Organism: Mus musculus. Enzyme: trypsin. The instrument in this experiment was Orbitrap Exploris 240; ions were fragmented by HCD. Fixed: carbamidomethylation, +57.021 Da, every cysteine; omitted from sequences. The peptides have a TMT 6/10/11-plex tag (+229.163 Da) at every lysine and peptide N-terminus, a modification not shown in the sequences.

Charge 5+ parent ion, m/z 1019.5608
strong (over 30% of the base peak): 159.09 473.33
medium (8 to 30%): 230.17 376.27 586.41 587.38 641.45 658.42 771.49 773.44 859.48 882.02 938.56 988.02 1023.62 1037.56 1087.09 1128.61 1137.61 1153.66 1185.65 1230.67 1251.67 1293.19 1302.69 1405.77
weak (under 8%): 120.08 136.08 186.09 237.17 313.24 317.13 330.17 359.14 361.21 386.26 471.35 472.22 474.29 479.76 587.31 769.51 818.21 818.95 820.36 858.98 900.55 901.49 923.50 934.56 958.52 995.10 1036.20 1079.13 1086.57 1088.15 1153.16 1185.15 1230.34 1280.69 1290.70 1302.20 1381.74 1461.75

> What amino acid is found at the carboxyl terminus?
Lysine, written K.

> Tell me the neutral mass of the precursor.
Taking the proton mass 1.00728 off the m/z and then multiplying by 5 gives 5092.768 Da.

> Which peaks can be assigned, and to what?
- y2, 473.33
- imm W, 159.09
- intact tag, 230.17
- b15++, 1087.09
- b14++, 1037.56
- b13++, 988.02
- b5, 773.44
- y14++, 1023.62
- y11++, 882.02
- y5, 771.49
- b19++ isotope, 1302.69
- y10, 1405.77
- b18++, 1251.67
- y3, 586.41
- y12++, 938.56
- b19-H2O++, 1293.19
- b26+++ isotope, 1230.67
- internal-GLLK, 641.45
- b16++, 1137.61
- b16-H2O++, 1128.61
- y16++ isotope, 1153.66
- b17-H2O++ isotope, 1185.65
- b4, 658.42
- b11++ isotope, 859.48
- b3, 587.38
- y1, 376.27
- b19++, 1302.20
- b11++, 858.98
- y6, 934.56
- internal-QG, 186.09
- y2++, 237.17
- imm Y, 136.08
- internal-LK, 471.35
- b17-H2O++, 1185.15
- b12++, 923.50
- b8, 1086.57
- y16++, 1153.16
- y13++, 995.10
- b6, 901.49
- b26+++, 1230.34
- b2, 474.29
- y9-H2O, 1290.70
- internal-PTC, 359.14
- b7, 958.52
- b1, 361.21
- internal-PTCL, 472.22
- y15-NH3++, 1079.13
- internal-MQG, 317.13
- internal-TID, 330.17

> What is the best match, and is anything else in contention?
MLLADQGQSWKEEVVTIDTWMQGLLKPTCLYGQLPK
Match confidence: confident
Also possible: none close